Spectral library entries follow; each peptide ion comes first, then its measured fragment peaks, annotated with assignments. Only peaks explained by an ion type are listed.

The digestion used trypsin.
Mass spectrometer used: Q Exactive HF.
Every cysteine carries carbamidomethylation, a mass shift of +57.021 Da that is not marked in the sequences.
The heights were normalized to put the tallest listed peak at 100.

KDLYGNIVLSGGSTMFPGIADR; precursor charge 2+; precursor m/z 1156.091
    [1954.974,10] (y(19))
    [1791.916,30] (y(18))
    [1734.889,12] (y(17))
    [1683.846,17] (b(16))
    [1620.846,22] (y(16))
    [1536.785,11] (b(15))
    [1507.759,88] (y(15))
    [1408.690,100] (y(14))
    [1295.608,97] (y(13))
    [1208.573,54] (y(12))
    [1151.552,17] (y(11))
    [1147.583,25] (precursor-NH3^2+)
    [1103.616,14] (b(10))
    [1094.524,11] (y(10))
    [1016.581,29] (b(9))
    [1007.501,10] (y(9))
    [906.450,10] (y(8))
    [903.494,38] (b(8))
    [886.467,10] (b(8)-NH3)
    [875.503,8] (a(8))
    [804.426,39] (b(7))
    [787.401,16] (b(7)-NH3)
    [775.411,25] (y(7))
    [691.343,13] (b(6))
    [674.315,18] (b(6)-NH3)
    [628.341,77] (y(6))
    [577.297,10] (b(5))
    [520.279,16] (b(4))
    [361.183,17] (y(3))
    [357.214,11] (b(3))
    [244.129,14] (b(2))
    [175.119,36] (y(1))
Certainty: 99%